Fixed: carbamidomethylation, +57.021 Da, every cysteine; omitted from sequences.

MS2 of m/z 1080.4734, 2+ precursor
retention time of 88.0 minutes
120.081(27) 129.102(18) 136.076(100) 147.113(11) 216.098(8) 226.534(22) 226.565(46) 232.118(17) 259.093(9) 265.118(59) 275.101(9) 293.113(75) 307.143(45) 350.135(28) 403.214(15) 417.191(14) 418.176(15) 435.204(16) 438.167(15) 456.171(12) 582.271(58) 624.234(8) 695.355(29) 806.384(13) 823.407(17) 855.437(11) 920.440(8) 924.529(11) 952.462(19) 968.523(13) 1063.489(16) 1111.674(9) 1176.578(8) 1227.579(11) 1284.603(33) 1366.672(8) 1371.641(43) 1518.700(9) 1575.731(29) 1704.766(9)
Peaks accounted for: 147.113 is y1 +K, 307.143 is y2 +C, 435.204 is y3 +Q, 582.271 is y4 +F, 695.355 is y5 +I, 823.407 is y6 +Q, 952.462 is y7 +E, 1227.579 is y9 +FQ, 1284.603 is y10 +G, 1371.641 is y11 +S, 1518.700 is y12 +F, 1575.731 is y13 +G, 1704.766 is y14 +E, 293.113 is b2 +EY, 456.171 is b3 +Y, 129.102 is y1-H2O, 417.191 is y3-H2O, 418.176 is y3-NH3, 806.384 is y6-NH3, 1063.489 is y8-NH3, 275.101 is b2-H2O, 438.167 is b3-H2O, 624.234 is b5-H2O, 265.118 is a2, 350.135 is int. YEG, 120.081 is immonium F, 136.076 is immonium Y
Call: EYYEGFSGFQEQIFQCK
Confidence in the match: 99%
Could also be: none found
Modifications: only the fixed ones
Monoisotopic mass: 2158.9306 Da
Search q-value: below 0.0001
Species: Fervidobacterium pennivorans
Peptide ends: one end was not made by the enzyme

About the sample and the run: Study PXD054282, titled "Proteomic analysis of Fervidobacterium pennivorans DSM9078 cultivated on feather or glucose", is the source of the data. This sample is of Fervidobacterium pennivorans DSM 9078 origin. Recorded for this sample: strain: DSM 9078; genome: CP003260. Digestion protease: trypsin. MS used: Orbitrap Exploris 480.